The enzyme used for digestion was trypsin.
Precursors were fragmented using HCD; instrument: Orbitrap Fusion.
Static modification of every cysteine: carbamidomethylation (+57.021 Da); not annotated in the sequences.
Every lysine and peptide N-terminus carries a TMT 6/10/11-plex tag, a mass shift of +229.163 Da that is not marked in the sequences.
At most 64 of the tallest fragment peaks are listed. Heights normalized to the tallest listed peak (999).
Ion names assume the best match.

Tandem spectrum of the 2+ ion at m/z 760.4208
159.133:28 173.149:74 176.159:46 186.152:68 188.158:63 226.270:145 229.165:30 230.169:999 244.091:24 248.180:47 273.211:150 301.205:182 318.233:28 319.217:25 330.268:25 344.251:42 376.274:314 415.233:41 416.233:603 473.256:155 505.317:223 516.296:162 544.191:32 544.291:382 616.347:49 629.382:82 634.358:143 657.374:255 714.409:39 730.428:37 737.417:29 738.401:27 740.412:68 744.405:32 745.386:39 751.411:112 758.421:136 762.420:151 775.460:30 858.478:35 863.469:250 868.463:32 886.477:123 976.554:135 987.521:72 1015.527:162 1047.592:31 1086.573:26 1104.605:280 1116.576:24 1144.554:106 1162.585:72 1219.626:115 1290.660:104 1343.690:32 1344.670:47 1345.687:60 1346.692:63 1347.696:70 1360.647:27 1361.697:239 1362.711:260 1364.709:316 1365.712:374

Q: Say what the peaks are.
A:
y1 376.27
y2 505.32
y3 634.36
y4 762.42
y5 863.47
y6 976.55
y7 1047.59
y8 1104.61
y9 1219.63
b1 301.21
b2 416.23
b3 473.26
b4 544.29
b5 657.37
b6 758.42
b7 886.48
b8 1015.53
b9 1144.55
y3-H2O 616.35
y4-H2O 744.41
y4-NH3 745.39
b6-H2O 740.41
b7-H2O 868.46
a1 273.21
a4 516.30
a5 629.38
a6 730.43
a8 987.52
a9 1116.58
precursor-H2O^2 751.41
int. DGA 244.09
whole tag 230.17

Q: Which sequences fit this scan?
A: ADGALTQEEK (prob. 0.99)

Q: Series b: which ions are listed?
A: b1, b2, b3, b4, b5, b6, b7, b8 and b9.

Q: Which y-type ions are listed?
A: y1, y2, y3, y4, y5, y6, y7, y8 and y9.

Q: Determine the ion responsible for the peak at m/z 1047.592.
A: m/z 1047.592 corresponds to y7, i.e. the last 7 residues (ALTQEEK), charge 1+.